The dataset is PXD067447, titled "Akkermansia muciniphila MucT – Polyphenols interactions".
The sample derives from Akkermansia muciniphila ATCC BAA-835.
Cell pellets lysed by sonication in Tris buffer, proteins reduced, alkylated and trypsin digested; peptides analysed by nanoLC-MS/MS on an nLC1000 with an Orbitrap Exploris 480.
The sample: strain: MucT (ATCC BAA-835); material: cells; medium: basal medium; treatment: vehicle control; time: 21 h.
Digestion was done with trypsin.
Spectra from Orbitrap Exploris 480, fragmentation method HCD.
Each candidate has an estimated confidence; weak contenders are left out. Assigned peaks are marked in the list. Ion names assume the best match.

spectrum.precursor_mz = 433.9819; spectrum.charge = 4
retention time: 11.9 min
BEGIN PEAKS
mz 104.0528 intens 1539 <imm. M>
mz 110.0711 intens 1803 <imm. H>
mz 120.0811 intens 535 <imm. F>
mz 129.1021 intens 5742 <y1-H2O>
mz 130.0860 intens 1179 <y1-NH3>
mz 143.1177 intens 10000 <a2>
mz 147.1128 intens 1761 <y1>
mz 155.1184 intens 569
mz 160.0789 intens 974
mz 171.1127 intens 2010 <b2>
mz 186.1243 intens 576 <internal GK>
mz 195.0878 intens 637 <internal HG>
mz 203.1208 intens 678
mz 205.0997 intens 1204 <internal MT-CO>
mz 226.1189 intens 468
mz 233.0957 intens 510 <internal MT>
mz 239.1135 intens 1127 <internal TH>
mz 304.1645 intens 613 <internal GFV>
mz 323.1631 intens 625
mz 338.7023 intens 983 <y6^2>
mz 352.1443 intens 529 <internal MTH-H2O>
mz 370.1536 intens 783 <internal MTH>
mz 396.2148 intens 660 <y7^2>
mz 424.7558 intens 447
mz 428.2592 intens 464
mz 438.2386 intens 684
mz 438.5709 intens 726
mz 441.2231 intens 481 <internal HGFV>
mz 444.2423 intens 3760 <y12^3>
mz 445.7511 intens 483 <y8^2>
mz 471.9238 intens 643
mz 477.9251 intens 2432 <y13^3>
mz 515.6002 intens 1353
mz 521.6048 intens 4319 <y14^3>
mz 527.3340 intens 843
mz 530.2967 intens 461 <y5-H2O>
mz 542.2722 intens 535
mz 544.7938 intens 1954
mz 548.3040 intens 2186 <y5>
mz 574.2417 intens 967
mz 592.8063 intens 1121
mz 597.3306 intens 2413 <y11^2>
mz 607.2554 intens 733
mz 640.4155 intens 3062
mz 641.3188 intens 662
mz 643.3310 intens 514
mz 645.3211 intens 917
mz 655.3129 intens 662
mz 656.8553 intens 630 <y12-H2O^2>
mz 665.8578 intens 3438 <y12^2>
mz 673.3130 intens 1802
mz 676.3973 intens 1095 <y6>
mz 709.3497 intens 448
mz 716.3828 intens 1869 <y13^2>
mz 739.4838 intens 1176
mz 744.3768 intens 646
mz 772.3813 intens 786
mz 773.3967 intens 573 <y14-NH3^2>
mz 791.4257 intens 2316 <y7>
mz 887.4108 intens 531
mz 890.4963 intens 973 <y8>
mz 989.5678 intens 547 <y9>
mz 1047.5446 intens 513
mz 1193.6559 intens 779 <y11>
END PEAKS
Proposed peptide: AVMTHGFVVDKDTGKK
Confidence: very high, 99%
Monoisotopic mass: 1731.8978 Da | Source protein: Isoleucine--tRNA ligase (ileS, B2UM84) | Protein positions: 582-597 | Organism: Akkermansia muciniphila | Measured neutral mass: 1731.898 Da
Probable co-eluting peptide: KVIVVPGR (2+), giving y4 428.26, y5 527.33, y6 640.42, y7 739.48